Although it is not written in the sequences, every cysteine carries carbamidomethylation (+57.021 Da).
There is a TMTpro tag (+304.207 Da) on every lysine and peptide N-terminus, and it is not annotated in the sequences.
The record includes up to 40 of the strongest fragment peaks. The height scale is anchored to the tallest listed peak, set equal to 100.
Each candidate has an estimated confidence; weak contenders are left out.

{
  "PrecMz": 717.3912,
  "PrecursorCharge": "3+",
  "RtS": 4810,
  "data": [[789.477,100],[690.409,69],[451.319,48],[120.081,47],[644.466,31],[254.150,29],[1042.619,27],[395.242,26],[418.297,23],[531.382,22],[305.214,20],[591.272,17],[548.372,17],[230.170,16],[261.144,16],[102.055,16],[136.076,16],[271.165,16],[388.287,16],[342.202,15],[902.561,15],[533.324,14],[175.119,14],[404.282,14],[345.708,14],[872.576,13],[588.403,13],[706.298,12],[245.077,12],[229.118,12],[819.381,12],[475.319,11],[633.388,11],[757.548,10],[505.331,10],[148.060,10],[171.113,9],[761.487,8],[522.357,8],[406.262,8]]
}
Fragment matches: y1 +R 175.119, y5 591.272, y6 +D 706.298, y7 +L 819.381, b1 +I 418.297, b2 +L 531.382, b3 +L 644.466, b4 +L 757.548, b5 +D 872.576, imm(E) 102.055, tag ion 305.214
Rank 1: ILLLDEATSALDAESER
ID confidence: almost certain, 99%
Chemical formula: C86[13C]7H157N21[15N]2O34
Precursor mass error: +3.7 ppm
Intensity explained: 23%
Backbone bonds with an ion: 9 of 16
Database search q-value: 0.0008
Stretches of unproven order: E6-A10, A13-E16
Likely co-fragmented peptide: TVGAGVIGTILE/2 at m/z 717.43, with y1 148.060, y2 261.144, b2 505.331, b4 633.388, b5 690.409, b6 789.477, b7 902.561

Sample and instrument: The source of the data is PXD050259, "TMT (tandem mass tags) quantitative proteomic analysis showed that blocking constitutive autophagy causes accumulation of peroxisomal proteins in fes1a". Source organism: Arabidopsis thaliana. Conditions of this sample: material: seedlings; medium: MS solid medium. Digested with trypsin. Instrument = Q Exactive HF; fragmentation = HCD.